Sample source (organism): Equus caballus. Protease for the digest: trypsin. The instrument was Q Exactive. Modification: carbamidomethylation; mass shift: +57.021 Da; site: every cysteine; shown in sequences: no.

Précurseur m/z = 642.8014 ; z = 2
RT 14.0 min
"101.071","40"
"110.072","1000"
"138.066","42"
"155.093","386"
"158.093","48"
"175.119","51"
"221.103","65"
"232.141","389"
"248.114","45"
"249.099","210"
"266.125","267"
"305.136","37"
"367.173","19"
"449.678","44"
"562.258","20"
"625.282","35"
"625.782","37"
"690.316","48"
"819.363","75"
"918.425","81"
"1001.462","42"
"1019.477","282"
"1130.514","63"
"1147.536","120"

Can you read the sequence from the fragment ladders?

Given a precursor m/z of 642.8014 and a charge of 2+, the neutral mass equals 1283.588 Da.

The y series goes from the C-terminus, and its starting value is water plus a proton (19.018):
y1 175.119: +156.101 = R
y2 232.141: +57.022 = G
y 562.258: +330.117 = an unread stretch
y 690.316: +128.058 = Q
y 819.363: +129.047 = E
y 918.425: +99.062 = V
y 1019.477: +101.052 = T
y 1147.536: +128.059 = Q
From the last y ion to the intact peptide (MH+): 137.06 = H

Stepping through the b ions from the N-terminus, beginning from a proton (1.007):
b2 266.125: +265.118 = a gap, perhaps H + Q
b3 367.173: +101.048 = T

Putting the steps together: HQTVEQ(330.117 Da)GR. This is not a full sequence.

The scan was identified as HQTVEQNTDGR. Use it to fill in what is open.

330.117 Da is NTD, whose residues add up to 330.118.
Its calculated mass is 1283.585 Da, and the precursor gives 1283.588.

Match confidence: 0.99
Interpreted peaks:
175.119 y1
232.141 y2
562.258 y5
690.316 y6
819.363 y7
918.425 y8
1019.477 y9
1147.536 y10
266.125 b2
367.173 b3
158.093 y1-NH3
1001.462 y9-H2O
1130.514 y10-NH3
248.114 b2-H2O
249.099 b2-NH3
101.071 immonium Q
110.072 immonium H